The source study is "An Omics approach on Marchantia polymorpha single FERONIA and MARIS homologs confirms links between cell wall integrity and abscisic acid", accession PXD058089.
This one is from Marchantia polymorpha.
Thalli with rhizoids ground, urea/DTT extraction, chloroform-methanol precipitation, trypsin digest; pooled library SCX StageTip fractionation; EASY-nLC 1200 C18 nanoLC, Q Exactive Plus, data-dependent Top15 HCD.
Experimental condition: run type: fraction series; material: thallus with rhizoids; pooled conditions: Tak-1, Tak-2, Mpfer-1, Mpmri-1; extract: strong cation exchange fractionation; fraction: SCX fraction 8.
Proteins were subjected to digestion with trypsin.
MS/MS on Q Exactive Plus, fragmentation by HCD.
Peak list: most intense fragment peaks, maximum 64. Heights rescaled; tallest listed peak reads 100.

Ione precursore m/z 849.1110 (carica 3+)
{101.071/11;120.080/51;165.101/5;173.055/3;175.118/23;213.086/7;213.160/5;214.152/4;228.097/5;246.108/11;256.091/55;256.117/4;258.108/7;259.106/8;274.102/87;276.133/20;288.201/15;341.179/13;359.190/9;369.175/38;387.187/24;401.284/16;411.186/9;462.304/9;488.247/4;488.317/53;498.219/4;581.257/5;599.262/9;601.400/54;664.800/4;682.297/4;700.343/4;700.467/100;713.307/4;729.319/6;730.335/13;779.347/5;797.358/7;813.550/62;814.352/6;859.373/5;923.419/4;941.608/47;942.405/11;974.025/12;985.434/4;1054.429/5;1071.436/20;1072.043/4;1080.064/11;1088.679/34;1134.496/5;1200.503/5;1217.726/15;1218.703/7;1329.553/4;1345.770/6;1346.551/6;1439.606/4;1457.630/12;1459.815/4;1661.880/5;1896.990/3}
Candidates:
* DGTLPDPTSTTNQEFQIVLSILR | 99%
Mods: none; Molecular formula: C111H181N29O39; Calculated monoisotopic mass: 2544.3071 Da; Mass error: +1.6 ppm; Backbone bonds with an ion: 18 of 22; Source protein: Adenosylhomocysteinase (AXG93_4360s1170, A0A176W2L4); Residues: 275-297; Organism: Marchantia polymorpha; Observed mass: 2544.311 Da; Residues whose order the peaks leave open: D1-G2, P5-D6, P7-T8, S9-T10
Labelled peaks: 101.071 [Q immonium] | 120.080 [F immonium] | 173.055 [b2] | 175.118 [y1] | 213.086 [internal-PD] | 213.160 [internal-IV] | 246.108 [a3] | 256.091 [b3-H2O] | 258.108 [internal-QE] | 274.102 [b3] | 276.133 [internal-FQ] | 288.201 [y2] | 359.190 [a4] | 369.175 [b4-H2O] | 387.187 [b4] | 401.284 [y3] | 411.186 [internal-PDPT] | 462.304 [y8-H2O 2+] | 488.317 [y4] | 498.219 [internal-PDPTS] | 581.257 [b6-H2O] | 599.262 [b6] | 601.400 [y5] | 700.467 [y6] | 779.347 [b8-H2O] | 797.358 [b8] | 813.550 [y7] | 941.608 [y8] | 974.025 [y17 2+] | 985.434 [b10] | 1080.064 [y19 2+] | 1088.679 [y9] | 1217.726 [y10] | 1345.770 [y11] | 1439.606 [b14-H2O] | 1457.630 [b14] | 1459.815 [y12]